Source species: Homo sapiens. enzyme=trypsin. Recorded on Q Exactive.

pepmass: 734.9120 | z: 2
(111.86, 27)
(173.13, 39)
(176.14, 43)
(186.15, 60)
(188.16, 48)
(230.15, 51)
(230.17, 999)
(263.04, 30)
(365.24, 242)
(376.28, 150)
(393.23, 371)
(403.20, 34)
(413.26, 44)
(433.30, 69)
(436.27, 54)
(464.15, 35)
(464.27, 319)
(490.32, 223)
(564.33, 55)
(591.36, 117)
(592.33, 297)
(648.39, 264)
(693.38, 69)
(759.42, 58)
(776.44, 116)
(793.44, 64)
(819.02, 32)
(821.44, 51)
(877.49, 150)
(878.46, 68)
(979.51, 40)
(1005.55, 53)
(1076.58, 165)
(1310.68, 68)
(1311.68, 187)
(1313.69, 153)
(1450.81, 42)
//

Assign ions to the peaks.
ion	m/z
y1 +K[+229.1629]	376.28
y2 +G	433.30
y3 +G	490.32
y4 +T	591.36
y5 +G	648.39
y6 +Q	776.44
y7 +T	877.49
y8 +Q	1005.55
y9 +A	1076.58
b1 +[+229.1629]-Y	393.23
b2 +A	464.27
b3 +Q	592.33
b4 +T	693.38
b5 +Q	821.44
b6 +G	878.46
b7 +T	979.51
y6-NH3	759.42
a1	365.24
a2	436.27
a3	564.33
a5	793.44
intact tag	230.17

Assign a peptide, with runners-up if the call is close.
[+229.1629]-YAQTQGTGGK[+229.1629]
Probability correct: 0.99
Alternatives: none in contention

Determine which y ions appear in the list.
y1, y2, y3, y4, y5, y6, y7, y8 and y9.

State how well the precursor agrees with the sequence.
The mass error is +0.5 ppm, as the calculated m/z is 734.9116.

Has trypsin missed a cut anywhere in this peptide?
Missed sites: 0.